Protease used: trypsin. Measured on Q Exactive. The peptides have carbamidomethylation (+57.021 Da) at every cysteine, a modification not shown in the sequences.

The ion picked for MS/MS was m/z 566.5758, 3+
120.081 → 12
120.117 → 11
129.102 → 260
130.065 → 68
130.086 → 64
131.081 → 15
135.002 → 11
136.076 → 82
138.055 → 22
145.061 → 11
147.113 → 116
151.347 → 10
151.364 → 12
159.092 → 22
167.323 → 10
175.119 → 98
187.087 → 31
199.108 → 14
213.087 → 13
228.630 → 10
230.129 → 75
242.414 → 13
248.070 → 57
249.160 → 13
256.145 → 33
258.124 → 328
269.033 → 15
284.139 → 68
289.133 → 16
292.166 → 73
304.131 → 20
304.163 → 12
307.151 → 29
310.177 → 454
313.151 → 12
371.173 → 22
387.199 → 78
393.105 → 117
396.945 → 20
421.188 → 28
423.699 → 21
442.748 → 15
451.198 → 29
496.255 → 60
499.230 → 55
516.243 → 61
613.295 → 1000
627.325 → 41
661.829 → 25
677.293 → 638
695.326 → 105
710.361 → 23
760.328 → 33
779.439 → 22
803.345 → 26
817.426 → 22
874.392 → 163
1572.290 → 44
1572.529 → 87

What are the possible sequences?
SCKPWSGAM(+15.99)PEM(+15.99)ER (confidence 0.99)

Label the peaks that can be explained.
159.092 (immonium W), 175.119 (y1), 248.070 (b2), 304.163 (y2), 371.173 (internal PWS), 387.199 (y3-CH4SO), 451.198 (y3), 499.230 (internal PWSGA), 516.243 (y4-CH4SO), 613.295 (y5-CH4SO), 677.293 (y5), 760.328 (y6-CH4SO), 803.345 (b7), 874.392 (b8)